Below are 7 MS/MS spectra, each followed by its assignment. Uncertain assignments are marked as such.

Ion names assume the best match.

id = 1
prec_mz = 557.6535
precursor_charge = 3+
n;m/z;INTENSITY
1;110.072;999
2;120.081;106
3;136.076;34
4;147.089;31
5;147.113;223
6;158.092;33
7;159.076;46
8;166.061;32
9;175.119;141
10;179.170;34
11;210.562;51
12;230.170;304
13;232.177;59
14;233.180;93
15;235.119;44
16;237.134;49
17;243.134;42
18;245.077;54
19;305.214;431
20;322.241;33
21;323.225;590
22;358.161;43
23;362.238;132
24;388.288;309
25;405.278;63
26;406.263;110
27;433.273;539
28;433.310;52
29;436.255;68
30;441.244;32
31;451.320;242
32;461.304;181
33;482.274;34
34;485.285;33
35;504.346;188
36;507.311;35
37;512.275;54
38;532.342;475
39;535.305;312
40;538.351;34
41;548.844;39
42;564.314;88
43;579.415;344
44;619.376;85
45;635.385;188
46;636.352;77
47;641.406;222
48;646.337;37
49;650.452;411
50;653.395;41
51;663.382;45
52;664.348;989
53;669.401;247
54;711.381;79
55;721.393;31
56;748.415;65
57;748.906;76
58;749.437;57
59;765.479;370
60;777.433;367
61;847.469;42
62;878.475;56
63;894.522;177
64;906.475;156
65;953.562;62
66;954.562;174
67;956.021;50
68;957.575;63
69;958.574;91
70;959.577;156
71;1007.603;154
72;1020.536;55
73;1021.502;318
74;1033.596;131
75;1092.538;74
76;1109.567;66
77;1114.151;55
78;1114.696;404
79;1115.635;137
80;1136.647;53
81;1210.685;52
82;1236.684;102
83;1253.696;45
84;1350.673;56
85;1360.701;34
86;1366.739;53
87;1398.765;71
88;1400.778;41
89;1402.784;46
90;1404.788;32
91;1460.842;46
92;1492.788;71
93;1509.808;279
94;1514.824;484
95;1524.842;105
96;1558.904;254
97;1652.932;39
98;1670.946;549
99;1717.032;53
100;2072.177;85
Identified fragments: 451.320 (y1 +K[+304.2071]), 538.351 (y2 +S), 765.479 (y4 +NL), 894.522 (y5 +E), 1007.603 (y6 +I), 1136.647 (y7 +E), 406.263 (b1 +[+304.2071]-T), 535.305 (b2 +E), 664.348 (b3 +E), 777.433 (b4 +I), 906.475 (b5 +E), 433.310 (y1-H2O), 646.337 (b3-H2O), 507.311 (a2), 636.352 (a3), 749.437 (a4), 878.475 (a5), 1670.946 (prec), 305.214 (tag ion)
Possible peptides:
1) [+304.2071]-TEEIENLSK[+304.2071] (high, 99%)

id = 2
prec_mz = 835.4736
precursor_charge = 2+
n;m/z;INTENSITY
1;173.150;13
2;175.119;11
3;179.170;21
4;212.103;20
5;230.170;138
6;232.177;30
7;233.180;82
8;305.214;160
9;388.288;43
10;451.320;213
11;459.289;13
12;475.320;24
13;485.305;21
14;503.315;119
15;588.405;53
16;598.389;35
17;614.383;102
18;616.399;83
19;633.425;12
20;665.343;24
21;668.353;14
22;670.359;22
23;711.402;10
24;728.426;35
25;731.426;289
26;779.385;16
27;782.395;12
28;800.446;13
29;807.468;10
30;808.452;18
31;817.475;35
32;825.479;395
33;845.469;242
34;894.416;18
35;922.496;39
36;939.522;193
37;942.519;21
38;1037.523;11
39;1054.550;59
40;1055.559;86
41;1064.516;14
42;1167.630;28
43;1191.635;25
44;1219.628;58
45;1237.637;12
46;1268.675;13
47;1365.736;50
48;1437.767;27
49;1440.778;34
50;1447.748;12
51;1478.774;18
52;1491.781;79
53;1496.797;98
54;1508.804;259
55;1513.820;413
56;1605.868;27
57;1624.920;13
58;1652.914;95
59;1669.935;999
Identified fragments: 451.320 (y1 +K[+304.2071]), 614.383 (y2 +Y), 728.426 (y3 +N), 825.479 (y4 +P), 939.522 (y5 +N), 1054.550 (y6 +D), 1167.630 (y7 +I), 1268.675 (y8 +T), 503.315 (b2 +[+304.2071]-PT), 616.399 (b3 +I), 731.426 (b4 +D), 845.469 (b5 +N), 942.519 (b6 +P), 1219.628 (b8 +NY), 711.402 (y3-NH3), 807.468 (y4-H2O), 808.452 (y4-NH3), 922.496 (y5-NH3), 1037.523 (y6-NH3), 485.305 (b2-H2O), 598.389 (b3-H2O), 475.320 (a2), 588.405 (a3), 817.475 (a5), 1191.635 (a8), 1669.935 (prec), 212.103 (int(NP)), 305.214 (tag ion)
Possible peptides:
1) [+304.2071]-PTIDNPNYK[+304.2071] (high, 99%)

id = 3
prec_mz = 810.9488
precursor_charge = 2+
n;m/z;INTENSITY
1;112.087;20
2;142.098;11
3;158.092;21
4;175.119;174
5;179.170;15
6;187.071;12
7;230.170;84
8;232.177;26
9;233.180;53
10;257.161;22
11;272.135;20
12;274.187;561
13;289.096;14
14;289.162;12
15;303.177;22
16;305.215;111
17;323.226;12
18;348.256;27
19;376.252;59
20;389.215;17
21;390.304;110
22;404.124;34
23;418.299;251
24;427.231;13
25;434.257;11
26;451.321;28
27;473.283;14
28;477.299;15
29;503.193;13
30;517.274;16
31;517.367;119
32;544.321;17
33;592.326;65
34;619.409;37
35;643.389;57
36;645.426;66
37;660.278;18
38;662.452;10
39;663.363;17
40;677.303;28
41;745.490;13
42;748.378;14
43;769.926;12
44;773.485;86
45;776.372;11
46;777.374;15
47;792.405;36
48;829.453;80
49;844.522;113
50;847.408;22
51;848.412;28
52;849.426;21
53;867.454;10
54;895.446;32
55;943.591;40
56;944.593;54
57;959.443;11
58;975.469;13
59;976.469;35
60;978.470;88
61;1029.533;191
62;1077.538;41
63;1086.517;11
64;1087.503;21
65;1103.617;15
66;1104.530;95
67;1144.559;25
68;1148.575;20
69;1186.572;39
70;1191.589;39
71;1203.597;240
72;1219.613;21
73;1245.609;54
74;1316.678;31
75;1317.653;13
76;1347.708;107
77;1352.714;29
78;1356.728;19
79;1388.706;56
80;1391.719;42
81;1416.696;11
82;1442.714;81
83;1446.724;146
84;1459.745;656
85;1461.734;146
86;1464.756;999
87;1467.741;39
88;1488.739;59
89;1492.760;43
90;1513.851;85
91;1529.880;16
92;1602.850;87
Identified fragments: 175.119 (y1 +R), 274.187 (y2 +V), 389.215 (y3 +D), 517.274 (y4 +Q), 677.303 (y5 +C[+57.0215]), 776.372 (y6 +V), 847.408 (y7 +A), 975.469 (y8 +Q), 418.299 (b1 +[+304.2071]-I), 517.367 (b2 +V), 645.426 (b3 +Q), 773.485 (b4 +Q), 844.522 (b5 +A), 943.591 (b6 +V), 1103.617 (b7 +C[+57.0215]), 158.092 (y1-NH3), 257.161 (y2-NH3), 660.278 (y5-NH3), 390.304 (a1), 745.490 (a4), 404.124 (int(C[+57.0215]QD)), 427.231 (int(VQQA)), 503.193 (int(VC[+57.0215]QD)), 112.087 (immonium R-NH3), 305.215 (tag ion), 777.374 (y6 iso1), 848.412 (y7 iso1), 944.593 (b6 iso1), 976.469 (y8 iso1)
Possible peptides:
1) [+304.2071]-IVQQAVC[+57.0215]QDVR isolated at M+1 (high, 99%)

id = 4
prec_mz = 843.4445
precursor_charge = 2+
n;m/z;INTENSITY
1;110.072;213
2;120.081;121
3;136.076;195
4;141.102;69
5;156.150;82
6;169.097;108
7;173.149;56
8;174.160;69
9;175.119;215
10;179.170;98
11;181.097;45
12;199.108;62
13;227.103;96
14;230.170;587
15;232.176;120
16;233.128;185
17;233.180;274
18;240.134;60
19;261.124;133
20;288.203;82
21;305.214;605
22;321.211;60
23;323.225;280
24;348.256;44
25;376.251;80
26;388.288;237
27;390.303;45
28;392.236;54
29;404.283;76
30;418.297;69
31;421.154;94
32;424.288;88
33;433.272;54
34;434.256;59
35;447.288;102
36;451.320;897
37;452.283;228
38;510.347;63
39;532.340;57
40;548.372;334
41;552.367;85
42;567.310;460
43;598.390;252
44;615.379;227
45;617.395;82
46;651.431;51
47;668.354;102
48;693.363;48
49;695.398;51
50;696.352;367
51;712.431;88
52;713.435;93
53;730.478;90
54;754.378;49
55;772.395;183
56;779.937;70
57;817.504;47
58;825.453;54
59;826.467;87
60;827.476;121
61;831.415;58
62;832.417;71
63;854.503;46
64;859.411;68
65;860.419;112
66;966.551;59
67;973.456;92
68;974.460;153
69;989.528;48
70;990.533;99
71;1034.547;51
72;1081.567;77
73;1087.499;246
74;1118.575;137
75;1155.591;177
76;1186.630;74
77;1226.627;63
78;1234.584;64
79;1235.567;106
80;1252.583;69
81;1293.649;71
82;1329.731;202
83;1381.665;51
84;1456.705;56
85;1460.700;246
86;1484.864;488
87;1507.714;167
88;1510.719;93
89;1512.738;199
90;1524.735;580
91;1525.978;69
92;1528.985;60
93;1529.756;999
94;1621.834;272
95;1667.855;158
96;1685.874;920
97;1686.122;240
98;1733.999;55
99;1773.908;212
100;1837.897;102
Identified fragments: 451.320 (y1 +K[+304.2071]), 598.390 (y2 +F), 712.431 (y3 +N), 826.467 (y4 +N), 989.528 (y5 +Y), 1118.575 (y6 +E), 452.283 (b1 +[+304.2071]-F), 567.310 (b2 +D), 696.352 (b3 +E), 859.411 (b4 +Y), 973.456 (b5 +N), 1087.499 (b6 +N), 1234.584 (b7 +F), 695.398 (y3-NH3), 424.288 (a1), 668.354 (a3), 831.415 (a4), 120.081 (immonium F), 136.076 (immonium Y), 305.214 (tag ion), 713.435 (y3 iso1), 827.476 (y4 iso1), 832.417 (a4 iso1), 860.419 (b4 iso1), 974.460 (b5 iso1), 990.533 (y5 iso1)
Possible peptides:
1) [+304.2071]-FDEYNNFK[+304.2071] isolated at M+1 (high, 99%)

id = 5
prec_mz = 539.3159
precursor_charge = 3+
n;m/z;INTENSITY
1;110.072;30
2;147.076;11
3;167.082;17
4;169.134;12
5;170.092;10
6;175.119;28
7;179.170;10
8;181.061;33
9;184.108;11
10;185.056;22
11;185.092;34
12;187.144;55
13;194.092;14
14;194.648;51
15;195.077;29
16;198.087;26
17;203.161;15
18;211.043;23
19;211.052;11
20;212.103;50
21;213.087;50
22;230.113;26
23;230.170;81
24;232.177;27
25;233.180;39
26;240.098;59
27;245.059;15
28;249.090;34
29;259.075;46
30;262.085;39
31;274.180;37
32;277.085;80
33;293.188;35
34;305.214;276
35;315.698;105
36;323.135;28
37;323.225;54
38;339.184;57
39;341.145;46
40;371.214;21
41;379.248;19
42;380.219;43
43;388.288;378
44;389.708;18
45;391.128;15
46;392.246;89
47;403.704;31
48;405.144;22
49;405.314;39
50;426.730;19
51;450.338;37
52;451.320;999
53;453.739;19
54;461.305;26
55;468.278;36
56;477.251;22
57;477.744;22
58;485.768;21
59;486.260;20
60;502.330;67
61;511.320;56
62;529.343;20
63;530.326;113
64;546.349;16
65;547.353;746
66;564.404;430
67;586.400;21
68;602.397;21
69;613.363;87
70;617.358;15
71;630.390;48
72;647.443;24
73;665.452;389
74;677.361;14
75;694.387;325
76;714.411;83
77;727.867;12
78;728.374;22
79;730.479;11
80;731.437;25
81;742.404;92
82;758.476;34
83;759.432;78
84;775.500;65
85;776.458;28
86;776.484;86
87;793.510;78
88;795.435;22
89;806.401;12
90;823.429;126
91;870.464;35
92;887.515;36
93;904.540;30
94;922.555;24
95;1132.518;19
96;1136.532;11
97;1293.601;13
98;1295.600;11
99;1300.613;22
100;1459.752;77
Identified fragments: 451.320 (y1 +K[+304.2071]), 564.404 (y2 +I), 665.452 (y3 +T), 793.510 (y4 +Q), 922.555 (y5 +E), 547.353 (b2 +K[+304.2071]N), 274.180 (b2^2), 694.387 (b3 +M[+15.9949]), 823.429 (b4 +E), 647.443 (y3-H2O), 775.500 (y4-H2O), 776.484 (y4-NH3), 904.540 (y5-H2O), 529.343 (b2-H2O), 530.326 (b2-NH3), 630.390 (b3-CH4SO), 677.361 (b3-NH3), 339.184 (b3-NH3^2), 759.432 (b4-CH4SO), 806.401 (b4-NH3), 403.704 (b4-NH3^2), 405.314 (a1), 795.435 (a4), 212.103 (int(QT-H2O)), 230.113 (int(QT)), 249.090 (int(M[+15.9949]E-CO)), 259.075 (int(M[+15.9949]E-H2O)), 262.085 (int(NM[+15.9949])), 277.085 (int(M[+15.9949]E)), 391.128 (int(NM[+15.9949]E)), 405.144 (int(M[+15.9949]EQ)), 305.214 (tag ion)
Possible peptides:
1) K[+304.2071]NM[+15.9949]EQTIK[+304.2071] (medium, 65%)
2) [+304.2071]-KNM[+15.9949]EQTIK[+304.2071] (very low, 25%)
The doubt is over which residue is modified.

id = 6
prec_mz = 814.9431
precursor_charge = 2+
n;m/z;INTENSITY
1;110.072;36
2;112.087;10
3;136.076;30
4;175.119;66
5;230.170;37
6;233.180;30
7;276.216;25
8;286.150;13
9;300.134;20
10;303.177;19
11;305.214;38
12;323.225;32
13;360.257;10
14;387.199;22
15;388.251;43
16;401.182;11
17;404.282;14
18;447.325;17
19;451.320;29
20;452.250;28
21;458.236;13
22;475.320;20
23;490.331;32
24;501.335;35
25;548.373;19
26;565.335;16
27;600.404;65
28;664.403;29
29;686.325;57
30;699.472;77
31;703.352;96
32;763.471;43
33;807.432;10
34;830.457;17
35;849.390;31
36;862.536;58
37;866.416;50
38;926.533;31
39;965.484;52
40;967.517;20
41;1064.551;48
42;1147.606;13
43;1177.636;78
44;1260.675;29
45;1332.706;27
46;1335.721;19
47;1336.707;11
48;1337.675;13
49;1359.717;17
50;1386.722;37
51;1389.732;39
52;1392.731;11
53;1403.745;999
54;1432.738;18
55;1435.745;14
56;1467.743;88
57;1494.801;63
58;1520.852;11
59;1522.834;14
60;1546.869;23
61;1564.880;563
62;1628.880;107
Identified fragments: 175.119 (y1 +R), 303.177 (y2 +Q), 703.352 (y5 +PW[+15.9949]T), 866.416 (y6 +Y), 965.484 (y7 +V), 1064.551 (y8 +V), 1177.636 (y9 +L), 452.250 (b1 +[+304.2071]-M[+15.9949]), 565.335 (b2 +L), 664.403 (b3 +V), 763.471 (b4 +V), 926.533 (b5 +Y), 286.150 (y2-NH3), 387.199 (y3-NH3), 686.325 (y5-NH3), 849.390 (y6-NH3), 501.335 (b2-CH4SO), 600.404 (b3-CH4SO), 699.472 (b4-CH4SO), 862.536 (b5-CH4SO), 1628.880 (prec), 401.182 (int(PW[+15.9949]T)), 112.087 (immonium R-NH3), 136.076 (immonium Y), 305.214 (tag ion)
Possible peptides:
1) [+304.2071]-M[+15.9949]LVVYPW[+15.9949]TQR (low, 55%)
2) [+304.2071]-M[+15.9949]LVVYP[+15.9949]WTQR (very low, 20%)
The doubt is over which residue is modified.

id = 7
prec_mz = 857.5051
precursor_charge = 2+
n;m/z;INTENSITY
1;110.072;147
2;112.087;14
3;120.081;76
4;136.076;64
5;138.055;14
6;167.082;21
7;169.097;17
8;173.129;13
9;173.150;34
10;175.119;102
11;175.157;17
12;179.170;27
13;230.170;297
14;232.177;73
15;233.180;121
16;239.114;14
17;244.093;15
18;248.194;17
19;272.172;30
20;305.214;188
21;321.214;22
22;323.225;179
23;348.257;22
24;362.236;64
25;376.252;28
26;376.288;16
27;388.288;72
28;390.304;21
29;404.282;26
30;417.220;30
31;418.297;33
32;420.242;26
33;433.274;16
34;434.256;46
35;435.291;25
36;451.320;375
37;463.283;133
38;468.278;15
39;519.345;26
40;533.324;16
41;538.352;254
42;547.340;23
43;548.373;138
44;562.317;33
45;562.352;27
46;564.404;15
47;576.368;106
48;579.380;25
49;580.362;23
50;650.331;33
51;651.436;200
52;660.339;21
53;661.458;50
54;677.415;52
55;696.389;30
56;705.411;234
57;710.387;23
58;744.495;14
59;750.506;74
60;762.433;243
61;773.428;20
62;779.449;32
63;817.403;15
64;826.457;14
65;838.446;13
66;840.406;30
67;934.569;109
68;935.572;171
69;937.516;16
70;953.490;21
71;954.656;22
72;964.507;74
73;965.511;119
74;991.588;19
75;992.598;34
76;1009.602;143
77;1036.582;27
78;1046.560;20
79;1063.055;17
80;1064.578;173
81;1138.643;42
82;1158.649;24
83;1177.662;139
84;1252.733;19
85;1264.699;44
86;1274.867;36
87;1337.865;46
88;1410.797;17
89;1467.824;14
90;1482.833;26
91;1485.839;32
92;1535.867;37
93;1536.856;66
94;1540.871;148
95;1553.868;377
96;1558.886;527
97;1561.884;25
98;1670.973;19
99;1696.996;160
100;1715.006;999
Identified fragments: 451.320 (y1 +K[+304.2071]), 538.352 (y2 +S), 651.436 (y3 +L), 750.506 (y4 +V), 1009.602 (y6 +GW[+15.9949]), 1138.643 (y7 +E), 362.236 (b1 +[+304.2071]-G), 463.283 (b2 +T), 576.368 (b3 +L), 705.411 (b4 +E), 762.433 (b5 +G), 964.507 (b6 +W[+15.9949]), 934.569 (y5-H2O), 468.278 (y5-NH3^2), 991.588 (y6-H2O), 1158.649 (b8-H2O), 435.291 (a2), 548.373 (a3), 677.415 (a4), 305.214 (tag ion)
Possible peptides:
1) [+304.2071]-GTLEGW[+15.9949]VLSK[+304.2071] (fairly high, 90%)

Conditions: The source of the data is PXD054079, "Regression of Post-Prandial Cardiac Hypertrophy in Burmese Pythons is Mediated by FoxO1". Taxon: Python bivittatus. The digestion used trypsin. Data acquired on Q Exactive HF-X. These are deconvoluted peaks, so an ion of higher charge, the precursor included, can appear at its 1+ m/z.